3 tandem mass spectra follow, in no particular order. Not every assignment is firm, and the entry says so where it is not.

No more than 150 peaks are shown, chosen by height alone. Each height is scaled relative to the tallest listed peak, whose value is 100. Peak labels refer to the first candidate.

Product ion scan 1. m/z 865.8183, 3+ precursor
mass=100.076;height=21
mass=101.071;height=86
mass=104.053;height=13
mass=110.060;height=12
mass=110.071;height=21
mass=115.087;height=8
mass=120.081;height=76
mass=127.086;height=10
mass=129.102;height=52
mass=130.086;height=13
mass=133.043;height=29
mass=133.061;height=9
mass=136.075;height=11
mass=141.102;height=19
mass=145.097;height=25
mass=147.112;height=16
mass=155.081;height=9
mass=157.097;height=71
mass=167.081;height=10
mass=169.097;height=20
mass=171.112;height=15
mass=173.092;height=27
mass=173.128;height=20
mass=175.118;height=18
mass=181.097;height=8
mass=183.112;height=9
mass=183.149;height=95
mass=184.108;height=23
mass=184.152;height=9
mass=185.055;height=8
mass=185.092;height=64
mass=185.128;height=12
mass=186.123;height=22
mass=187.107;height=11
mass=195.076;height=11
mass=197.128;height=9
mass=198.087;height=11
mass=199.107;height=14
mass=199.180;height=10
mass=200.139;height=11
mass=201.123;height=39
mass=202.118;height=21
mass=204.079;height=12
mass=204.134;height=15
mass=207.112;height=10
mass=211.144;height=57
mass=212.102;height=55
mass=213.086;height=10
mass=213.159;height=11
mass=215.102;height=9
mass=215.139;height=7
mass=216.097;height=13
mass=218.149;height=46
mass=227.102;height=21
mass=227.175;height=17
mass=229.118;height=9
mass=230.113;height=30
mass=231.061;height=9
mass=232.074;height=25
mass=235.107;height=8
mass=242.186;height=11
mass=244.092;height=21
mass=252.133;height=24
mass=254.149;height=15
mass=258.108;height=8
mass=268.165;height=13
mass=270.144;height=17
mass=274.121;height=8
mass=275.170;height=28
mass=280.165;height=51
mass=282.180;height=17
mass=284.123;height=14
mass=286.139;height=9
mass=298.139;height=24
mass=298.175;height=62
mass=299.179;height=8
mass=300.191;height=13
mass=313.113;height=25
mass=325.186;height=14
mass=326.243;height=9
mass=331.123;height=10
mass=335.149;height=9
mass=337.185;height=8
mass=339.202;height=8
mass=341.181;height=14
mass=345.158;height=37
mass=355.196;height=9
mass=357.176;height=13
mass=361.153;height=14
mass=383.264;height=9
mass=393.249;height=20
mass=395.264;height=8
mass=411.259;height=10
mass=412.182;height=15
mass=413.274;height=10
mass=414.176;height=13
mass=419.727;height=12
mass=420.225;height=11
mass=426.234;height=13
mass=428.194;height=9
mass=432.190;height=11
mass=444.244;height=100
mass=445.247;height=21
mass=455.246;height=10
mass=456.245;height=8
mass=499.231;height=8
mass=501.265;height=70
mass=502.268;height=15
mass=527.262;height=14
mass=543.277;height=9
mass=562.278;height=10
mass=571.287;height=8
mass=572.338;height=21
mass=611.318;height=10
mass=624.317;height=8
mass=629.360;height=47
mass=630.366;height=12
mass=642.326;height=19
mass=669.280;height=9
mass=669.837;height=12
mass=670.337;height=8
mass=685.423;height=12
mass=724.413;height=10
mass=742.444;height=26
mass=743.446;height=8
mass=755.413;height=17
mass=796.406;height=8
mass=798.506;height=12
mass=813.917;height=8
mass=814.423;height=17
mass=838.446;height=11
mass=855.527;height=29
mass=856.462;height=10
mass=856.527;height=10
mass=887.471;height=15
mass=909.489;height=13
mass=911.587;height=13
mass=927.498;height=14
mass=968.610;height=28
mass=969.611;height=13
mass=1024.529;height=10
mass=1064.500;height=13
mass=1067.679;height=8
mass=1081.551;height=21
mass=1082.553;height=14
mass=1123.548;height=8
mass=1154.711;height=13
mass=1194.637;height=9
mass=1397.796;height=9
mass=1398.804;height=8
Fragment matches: 147.112 y1; 218.149 y2; 444.244 y4; 629.360 y5; 742.444 y6; 855.527 y7; 968.610 y8; 1067.679 y9; 1154.711 y10; 1397.796 y12; 173.092 b2; 270.144 b3; 927.498 b9; 129.102 y1-H2O; 130.086 y1-NH3; 200.139 y2-H2O; 201.123 y2-NH3; 426.234 y4-H2O; 155.081 b2-H2O; 252.133 b3-H2O; 796.406 b8-H2O; 909.489 b9-H2O; 145.097 a2; 280.165 internal PLS-H2O; 282.180 internal SVL-H2O; 286.139 internal AVD; 298.139 internal PEA; 298.175 internal PLS; 300.191 internal SVL; 313.113 internal DQS-H2O; 326.243 internal VLL; 331.123 internal DQS; 345.158 internal LC(cam)A; 361.153 internal SLC(cam); 411.259 internal PLSL; 413.274 internal SVLL; 432.190 internal SLC(cam)A; 571.287 internal PLSLC(cam); 642.326 internal PLSLC(cam)A; 101.071 Imm-Q; 133.043 Imm-C(cam); 299.179 internal PLS isotope; 445.247 y4 isotope; 630.366 y5 isotope; 743.446 y6 isotope; 856.527 y7 isotope; 969.611 y8 isotope; 1398.804 y12 isotope
Best match: ATPLSLC(cam)ALTAVDQSVLLLK(cam)PEAK 0.60; alternatively ATPLSLC(cam)ALTAVDQSVLLLKPE(cam)AK 0.15; alternatively something unlisted 0.25
Positional isomers that this scan does not fully resolve.

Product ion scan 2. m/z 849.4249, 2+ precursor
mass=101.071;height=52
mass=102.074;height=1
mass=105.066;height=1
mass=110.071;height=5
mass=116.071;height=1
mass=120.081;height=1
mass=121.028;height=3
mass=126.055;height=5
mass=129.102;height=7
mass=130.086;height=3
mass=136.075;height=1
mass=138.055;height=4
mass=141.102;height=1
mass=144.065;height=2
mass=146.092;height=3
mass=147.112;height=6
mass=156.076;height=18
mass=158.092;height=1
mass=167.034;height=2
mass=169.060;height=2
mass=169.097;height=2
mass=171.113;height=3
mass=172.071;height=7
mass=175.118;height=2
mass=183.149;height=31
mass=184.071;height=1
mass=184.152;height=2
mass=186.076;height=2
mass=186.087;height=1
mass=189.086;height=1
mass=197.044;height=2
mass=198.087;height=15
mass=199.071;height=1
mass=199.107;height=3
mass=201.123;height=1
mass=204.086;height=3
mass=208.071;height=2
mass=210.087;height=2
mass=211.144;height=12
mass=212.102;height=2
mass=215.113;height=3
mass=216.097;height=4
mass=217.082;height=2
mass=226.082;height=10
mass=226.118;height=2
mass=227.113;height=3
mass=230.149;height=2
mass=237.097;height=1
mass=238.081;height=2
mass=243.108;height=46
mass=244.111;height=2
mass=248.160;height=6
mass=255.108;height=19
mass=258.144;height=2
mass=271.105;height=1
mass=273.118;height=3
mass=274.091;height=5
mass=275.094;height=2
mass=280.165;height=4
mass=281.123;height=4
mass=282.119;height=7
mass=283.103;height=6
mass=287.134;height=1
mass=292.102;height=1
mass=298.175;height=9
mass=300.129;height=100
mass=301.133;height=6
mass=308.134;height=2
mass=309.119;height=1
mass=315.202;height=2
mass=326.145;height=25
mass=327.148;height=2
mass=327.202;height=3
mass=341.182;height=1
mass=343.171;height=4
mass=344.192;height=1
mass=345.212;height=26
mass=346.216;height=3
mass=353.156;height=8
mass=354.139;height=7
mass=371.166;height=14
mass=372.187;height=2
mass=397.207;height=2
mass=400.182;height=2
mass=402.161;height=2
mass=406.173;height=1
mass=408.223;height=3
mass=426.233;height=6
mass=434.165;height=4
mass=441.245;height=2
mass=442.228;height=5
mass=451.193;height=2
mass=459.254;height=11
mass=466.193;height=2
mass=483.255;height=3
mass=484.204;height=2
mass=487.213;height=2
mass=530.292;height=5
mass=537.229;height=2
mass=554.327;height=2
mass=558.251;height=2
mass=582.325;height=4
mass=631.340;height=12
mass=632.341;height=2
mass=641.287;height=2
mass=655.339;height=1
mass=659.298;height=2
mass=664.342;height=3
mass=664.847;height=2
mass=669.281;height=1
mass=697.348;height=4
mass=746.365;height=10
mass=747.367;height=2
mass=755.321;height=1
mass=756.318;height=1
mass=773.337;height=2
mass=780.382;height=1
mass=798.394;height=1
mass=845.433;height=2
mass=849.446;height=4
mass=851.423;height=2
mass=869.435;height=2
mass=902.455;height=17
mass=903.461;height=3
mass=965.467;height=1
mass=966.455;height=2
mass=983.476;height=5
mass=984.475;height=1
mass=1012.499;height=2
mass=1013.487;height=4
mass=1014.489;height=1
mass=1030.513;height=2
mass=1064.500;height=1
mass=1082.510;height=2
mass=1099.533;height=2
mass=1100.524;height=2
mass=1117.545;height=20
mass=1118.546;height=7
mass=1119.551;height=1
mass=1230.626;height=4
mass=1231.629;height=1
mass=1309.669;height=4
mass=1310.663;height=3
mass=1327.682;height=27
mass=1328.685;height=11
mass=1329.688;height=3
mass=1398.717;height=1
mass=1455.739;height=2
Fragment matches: 147.112 y1; 248.160 y2; 345.212 y3; 459.254 y4; 530.292 y5; 631.340 y6; 746.365 y7; 845.433 y8; 902.455 y9; 1030.513 y10; 1117.545 y11; 1230.626 y12; 1327.682 y13; 664.342 y13^2+; 1398.717 y14; 1455.739 y15; 243.108 b2; 300.129 b3; 371.166 b4; 129.102 y1-H2O; 130.086 y1-NH3; 230.149 y2-H2O; 327.202 y3-H2O; 441.245 y4-H2O; 442.228 y4-NH3; 1012.499 y10-H2O; 1013.487 y10-NH3; 1099.533 y11-H2O; 1100.524 y11-NH3; 1309.669 y13-H2O; 655.339 y13-H2O^2+; 226.082 b2-NH3; 282.119 b3-H2O; 283.103 b3-NH3; 353.156 b4-H2O; 354.139 b4-NH3; 451.193 b5-NH3; 101.071 a1; 215.113 a2; 343.171 a4; 141.102 internal AP-CO; 158.092 internal QG-CO; 169.097 internal AP; 171.113 internal PT-CO; 172.071 internal NG; 183.149 internal PI-CO; 186.087 internal QG; 189.086 internal DT-CO; 198.087 internal SQ-H2O; 199.071 internal DT-H2O; 199.107 internal PT; 201.123 internal IS; 211.144 internal PI; 212.102 internal NP; 216.097 internal SQ; 217.082 internal DT; 226.118 internal GAP; 255.108 internal SQG-H2O; 273.118 internal SQG; 280.165 internal PIS-H2O; 287.134 internal TAN; 298.175 internal PIS; 372.187 internal SQGV; 400.182 internal QGVD; 402.161 internal DTAN; 426.233 internal PISQ; 483.255 internal PISQG; 582.325 internal PISQGV; 102.074 a1 isotope; 184.152 internal PI-CO isotope; 244.111 b2 isotope; 301.133 b3 isotope; 346.216 y3 isotope; 632.341 y6 isotope; 664.847 y13^2+ isotope; 747.367 y7 isotope; 903.461 y9 isotope; 1014.489 y10-NH3 isotope; 1118.546 y11 isotope; 1119.551 y11 2nd isotope; 1231.629 y12 isotope; 1310.663 y13-H2O isotope; 1328.685 y13 isotope; 1329.688 y13 2nd isotope
Best match: (cam)-ANGAPISQGVDTANPTK 0.45; alternatively something unlisted 0.55

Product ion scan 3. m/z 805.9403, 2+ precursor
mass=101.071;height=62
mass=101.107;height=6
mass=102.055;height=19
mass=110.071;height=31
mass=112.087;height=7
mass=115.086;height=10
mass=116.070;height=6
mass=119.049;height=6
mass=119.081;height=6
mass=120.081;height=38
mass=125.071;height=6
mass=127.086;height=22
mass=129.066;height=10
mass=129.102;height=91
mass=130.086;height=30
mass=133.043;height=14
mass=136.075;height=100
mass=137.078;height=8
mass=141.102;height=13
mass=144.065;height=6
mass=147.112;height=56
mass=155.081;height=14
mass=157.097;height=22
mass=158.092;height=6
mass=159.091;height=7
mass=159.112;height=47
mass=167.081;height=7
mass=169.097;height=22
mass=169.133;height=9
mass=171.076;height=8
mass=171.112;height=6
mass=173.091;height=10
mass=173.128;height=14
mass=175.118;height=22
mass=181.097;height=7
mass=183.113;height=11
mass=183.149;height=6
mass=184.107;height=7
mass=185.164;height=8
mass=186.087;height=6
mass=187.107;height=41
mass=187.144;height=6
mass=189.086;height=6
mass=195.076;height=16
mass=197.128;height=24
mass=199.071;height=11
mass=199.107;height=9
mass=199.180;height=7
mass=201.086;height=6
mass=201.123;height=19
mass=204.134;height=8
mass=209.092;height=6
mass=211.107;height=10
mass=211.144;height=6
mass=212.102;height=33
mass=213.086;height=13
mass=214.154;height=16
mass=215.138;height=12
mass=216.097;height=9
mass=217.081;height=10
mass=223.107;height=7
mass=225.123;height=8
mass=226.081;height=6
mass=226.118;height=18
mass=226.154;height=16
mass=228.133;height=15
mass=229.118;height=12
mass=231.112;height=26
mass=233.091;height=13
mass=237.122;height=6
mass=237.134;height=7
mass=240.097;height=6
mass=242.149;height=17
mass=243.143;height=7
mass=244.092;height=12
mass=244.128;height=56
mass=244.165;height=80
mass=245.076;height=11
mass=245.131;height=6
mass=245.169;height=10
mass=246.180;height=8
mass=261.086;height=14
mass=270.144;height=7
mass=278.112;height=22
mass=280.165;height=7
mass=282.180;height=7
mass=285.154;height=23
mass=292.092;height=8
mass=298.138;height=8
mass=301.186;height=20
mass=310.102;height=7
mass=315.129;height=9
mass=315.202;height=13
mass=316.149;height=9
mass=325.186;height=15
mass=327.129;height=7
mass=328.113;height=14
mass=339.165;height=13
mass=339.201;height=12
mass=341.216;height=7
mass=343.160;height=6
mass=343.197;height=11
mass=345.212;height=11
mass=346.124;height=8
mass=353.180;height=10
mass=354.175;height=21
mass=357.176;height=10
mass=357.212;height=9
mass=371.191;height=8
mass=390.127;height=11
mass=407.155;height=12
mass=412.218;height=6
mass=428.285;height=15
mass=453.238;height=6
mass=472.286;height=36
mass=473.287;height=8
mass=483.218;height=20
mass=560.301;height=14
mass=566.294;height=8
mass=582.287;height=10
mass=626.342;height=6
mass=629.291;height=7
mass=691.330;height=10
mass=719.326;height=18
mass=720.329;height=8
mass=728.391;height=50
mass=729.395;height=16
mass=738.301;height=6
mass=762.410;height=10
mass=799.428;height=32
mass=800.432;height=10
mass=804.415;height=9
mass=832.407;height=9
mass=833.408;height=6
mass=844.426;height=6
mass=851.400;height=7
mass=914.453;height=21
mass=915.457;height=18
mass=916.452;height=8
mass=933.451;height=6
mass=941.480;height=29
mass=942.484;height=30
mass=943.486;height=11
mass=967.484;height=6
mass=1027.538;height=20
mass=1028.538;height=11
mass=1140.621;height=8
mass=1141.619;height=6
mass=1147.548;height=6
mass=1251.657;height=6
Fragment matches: 147.112 y1; 246.180 y2; 560.301 y5; 728.391 y7; 799.428 y8; 914.453 y9; 1027.538 y10; 1140.621 y11; 187.107 b2; 244.128 b3; 343.197 b4; 129.102 y1-H2O; 130.086 y1-NH3; 357.212 y3-H2O; 1251.657 y12-NH3; 169.097 b2-H2O; 226.118 b3-H2O; 325.186 b4-H2O; 159.112 a2; 315.202 a4; 285.154 internal GVQ; 315.129 internal GQE; 339.165 internal QEV-H2O; 341.216 internal VQL; 354.175 internal PAGQ; 357.176 internal QEV; 483.218 internal PAGQE; 582.287 internal PAGQEV; 101.071 Imm-Q; 101.107 Imm-K; 102.055 Imm-E; 245.131 b3 isotope; 729.395 y7 isotope; 800.432 y8 isotope; 915.457 y9 isotope; 916.452 y9 2nd isotope; 1028.538 y10 isotope; 1141.619 y11 isotope
Best match: SVGVQLLDAPAGQEVK 0.99

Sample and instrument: In terms of species, the sample is from Rattus norvegicus. The sample: method: nanoLC-MS/MS, data-dependent acquisition, label-free. The protein sample was treated with trypsin for digestion.